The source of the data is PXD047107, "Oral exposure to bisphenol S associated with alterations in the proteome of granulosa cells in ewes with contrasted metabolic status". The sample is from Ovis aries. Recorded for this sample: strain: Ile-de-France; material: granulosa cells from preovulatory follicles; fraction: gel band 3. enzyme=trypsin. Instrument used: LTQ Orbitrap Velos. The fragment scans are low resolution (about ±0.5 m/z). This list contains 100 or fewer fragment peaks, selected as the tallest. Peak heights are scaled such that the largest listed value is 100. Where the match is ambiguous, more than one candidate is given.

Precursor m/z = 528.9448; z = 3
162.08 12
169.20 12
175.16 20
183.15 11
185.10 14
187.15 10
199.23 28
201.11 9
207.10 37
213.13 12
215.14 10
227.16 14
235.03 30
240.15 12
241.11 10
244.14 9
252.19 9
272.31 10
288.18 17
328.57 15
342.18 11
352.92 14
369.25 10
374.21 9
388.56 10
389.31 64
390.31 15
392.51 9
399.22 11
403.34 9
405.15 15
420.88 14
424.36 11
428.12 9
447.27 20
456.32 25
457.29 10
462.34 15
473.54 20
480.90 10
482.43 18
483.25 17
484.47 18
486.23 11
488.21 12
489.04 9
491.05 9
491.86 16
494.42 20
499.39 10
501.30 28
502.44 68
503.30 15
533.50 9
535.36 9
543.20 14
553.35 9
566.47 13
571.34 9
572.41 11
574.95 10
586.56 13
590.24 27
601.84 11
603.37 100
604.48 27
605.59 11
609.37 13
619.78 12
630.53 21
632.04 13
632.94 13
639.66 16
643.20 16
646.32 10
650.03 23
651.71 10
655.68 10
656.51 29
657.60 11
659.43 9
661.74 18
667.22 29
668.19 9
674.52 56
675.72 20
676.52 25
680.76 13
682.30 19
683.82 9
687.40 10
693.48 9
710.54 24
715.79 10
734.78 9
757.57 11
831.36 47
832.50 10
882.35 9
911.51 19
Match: FSGSKSDTTATLTIR - 0.99
Modifications: none
Elemental formula: C67H113N19O25
Calculated mass: 1583.8155 Da
Mass error: -1.8 ppm
Explained intensity: 31%
Cleavages seen: 6 of 14
Protein match: Uncharacterized protein (A0AC11CRP4)
Location: 80-94
Peak identities: 175.16 is y1, 207.10 is a2, 288.18 is y2, 389.31 is y3, 390.31 is y3 isotope, 456.32 is b9 2+, 491.86 is b10 2+, 502.44 is y4, 503.30 is y4 isotope, 603.37 is y5, 604.48 is y5 isotope, 656.51 is y6-H2O, 657.60 is y6-H2O isotope, 674.52 is y6, 911.51 is b9